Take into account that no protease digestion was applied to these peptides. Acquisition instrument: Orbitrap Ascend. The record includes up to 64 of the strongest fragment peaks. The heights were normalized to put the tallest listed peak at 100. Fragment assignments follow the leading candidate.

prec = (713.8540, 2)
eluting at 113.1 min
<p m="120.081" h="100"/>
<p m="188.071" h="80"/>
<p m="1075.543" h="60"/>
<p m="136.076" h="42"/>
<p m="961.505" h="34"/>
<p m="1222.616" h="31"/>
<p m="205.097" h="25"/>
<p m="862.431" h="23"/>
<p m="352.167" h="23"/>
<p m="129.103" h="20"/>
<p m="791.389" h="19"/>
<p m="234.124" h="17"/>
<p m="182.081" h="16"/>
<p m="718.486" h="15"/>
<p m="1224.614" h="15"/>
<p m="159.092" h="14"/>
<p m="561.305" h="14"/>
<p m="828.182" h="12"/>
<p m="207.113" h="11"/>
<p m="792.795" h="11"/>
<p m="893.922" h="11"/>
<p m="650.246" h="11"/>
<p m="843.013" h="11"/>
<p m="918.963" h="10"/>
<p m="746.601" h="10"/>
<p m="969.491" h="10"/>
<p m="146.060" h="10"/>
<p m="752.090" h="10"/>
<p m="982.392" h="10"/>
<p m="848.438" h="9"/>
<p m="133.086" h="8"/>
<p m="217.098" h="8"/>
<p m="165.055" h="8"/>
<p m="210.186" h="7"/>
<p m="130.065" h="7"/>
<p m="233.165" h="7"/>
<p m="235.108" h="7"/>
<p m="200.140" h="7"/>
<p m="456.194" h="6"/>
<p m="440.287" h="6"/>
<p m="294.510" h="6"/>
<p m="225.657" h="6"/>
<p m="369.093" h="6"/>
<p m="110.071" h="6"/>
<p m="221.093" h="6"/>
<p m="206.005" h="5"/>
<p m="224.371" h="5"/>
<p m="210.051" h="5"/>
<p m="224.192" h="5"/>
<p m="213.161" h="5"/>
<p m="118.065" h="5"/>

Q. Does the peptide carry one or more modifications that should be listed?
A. No, there is none to report.

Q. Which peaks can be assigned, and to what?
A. y1 +W (205.097) | y2 +F (352.167) | b2 +KA (200.140) | b5 +FDV (561.305) | b7 +TE (791.389) | b8 +A (862.431) | b9 +V (961.505) | b10 +N (1075.543) | b11 +F (1222.616) | imm F (120.081) | imm W (159.092)

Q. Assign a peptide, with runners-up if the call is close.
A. KAFDVTEAVNFW, probability 0.99

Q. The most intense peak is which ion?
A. The ion imm F gives the peak at m/z 120.081; it corresponds to the immonium ion of phenylalanine.

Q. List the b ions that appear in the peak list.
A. b2, b5, b7, b8, b9, b10 and b11.

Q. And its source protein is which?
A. Left-right determination factor 1 (LEFTY1, O75610), residues 176 to 187; it is shared, with other genes numbering 1.

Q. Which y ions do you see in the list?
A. y1 and y2.